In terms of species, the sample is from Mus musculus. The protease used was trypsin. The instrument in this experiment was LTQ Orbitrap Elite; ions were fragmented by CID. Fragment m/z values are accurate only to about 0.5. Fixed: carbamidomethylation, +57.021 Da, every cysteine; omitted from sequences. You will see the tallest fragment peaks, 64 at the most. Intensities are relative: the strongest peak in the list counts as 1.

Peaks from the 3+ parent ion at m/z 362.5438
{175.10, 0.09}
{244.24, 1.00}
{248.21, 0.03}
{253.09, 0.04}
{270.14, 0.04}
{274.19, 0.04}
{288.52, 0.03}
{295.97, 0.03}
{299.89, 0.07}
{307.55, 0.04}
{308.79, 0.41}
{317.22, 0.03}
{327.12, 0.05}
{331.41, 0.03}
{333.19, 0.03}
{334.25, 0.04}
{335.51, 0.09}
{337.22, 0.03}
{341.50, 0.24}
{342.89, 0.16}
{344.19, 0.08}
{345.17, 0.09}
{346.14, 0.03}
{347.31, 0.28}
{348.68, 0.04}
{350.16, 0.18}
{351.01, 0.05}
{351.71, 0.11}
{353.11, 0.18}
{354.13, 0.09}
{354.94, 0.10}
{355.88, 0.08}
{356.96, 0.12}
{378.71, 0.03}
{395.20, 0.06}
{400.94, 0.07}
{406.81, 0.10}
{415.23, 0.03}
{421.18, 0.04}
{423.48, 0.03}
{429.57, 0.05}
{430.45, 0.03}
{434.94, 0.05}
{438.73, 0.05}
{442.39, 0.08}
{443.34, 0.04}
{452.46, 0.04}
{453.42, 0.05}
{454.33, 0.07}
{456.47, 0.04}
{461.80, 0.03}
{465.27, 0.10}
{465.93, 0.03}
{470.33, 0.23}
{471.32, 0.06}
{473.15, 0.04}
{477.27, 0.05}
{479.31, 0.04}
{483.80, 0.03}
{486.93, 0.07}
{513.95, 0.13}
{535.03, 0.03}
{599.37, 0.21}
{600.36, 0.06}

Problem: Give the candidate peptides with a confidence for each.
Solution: {"RALEEGRVR": 0.99}

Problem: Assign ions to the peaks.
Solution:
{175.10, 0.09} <y1>
{244.24, 1.00} <y4^2+>
{248.21, 0.03} <?>
{253.09, 0.04} <?>
{270.14, 0.04} <?>
{274.19, 0.04} <y2>
{288.52, 0.03} <?>
{295.97, 0.03} <?>
{299.89, 0.07} <?>
{307.55, 0.04} <?>
{308.79, 0.41} <y5^2+>
{317.22, 0.03} <?>
{327.12, 0.05} <?>
{331.41, 0.03} <?>
{333.19, 0.03} <?>
{334.25, 0.04} <?>
{335.51, 0.09} <?>
{337.22, 0.03} <?>
{341.50, 0.24} <?>
{342.89, 0.16} <?>
{344.19, 0.08} <?>
{345.17, 0.09} <?>
{346.14, 0.03} <?>
{347.31, 0.28} <?>
{348.68, 0.04} <?>
{350.16, 0.18} <?>
{351.01, 0.05} <?>
{351.71, 0.11} <?>
{353.11, 0.18} <?>
{354.13, 0.09} <?>
{354.94, 0.10} <?>
{355.88, 0.08} <?>
{356.96, 0.12} <precursor-H2O^3+>
{378.71, 0.03} <?>
{395.20, 0.06} <?>
{400.94, 0.07} <?>
{406.81, 0.10} <b7^2+>
{415.23, 0.03} <?>
{421.18, 0.04} <?>
{423.48, 0.03} <?>
{429.57, 0.05} <?>
{430.45, 0.03} <?>
{434.94, 0.05} <?>
{438.73, 0.05} <?>
{442.39, 0.08} <?>
{443.34, 0.04} <?>
{452.46, 0.04} <?>
{453.42, 0.05} <?>
{454.33, 0.07} <?>
{456.47, 0.04} <?>
{461.80, 0.03} <?>
{465.27, 0.10} <y8^2+>
{465.93, 0.03} <?>
{470.33, 0.23} <b4>
{471.32, 0.06} <b4 isotope>
{473.15, 0.04} <?>
{477.27, 0.05} <?>
{479.31, 0.04} <?>
{483.80, 0.03} <?>
{486.93, 0.07} <?>
{513.95, 0.13} <?>
{535.03, 0.03} <?>
{599.37, 0.21} <b5>
{600.36, 0.06} <b5 isotope>

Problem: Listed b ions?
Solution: b4, b5 and b7.

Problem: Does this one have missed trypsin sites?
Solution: 2, located after R1 and R7.

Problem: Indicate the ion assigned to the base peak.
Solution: Ion: y4^2+. m/z: 244.24. Corresponds to the last 4 residues (GRVR), charge 2+.

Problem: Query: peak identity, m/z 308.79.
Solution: At m/z 308.79: y5^2+, corresponding to the last 5 residues (EGRVR), charge 2+.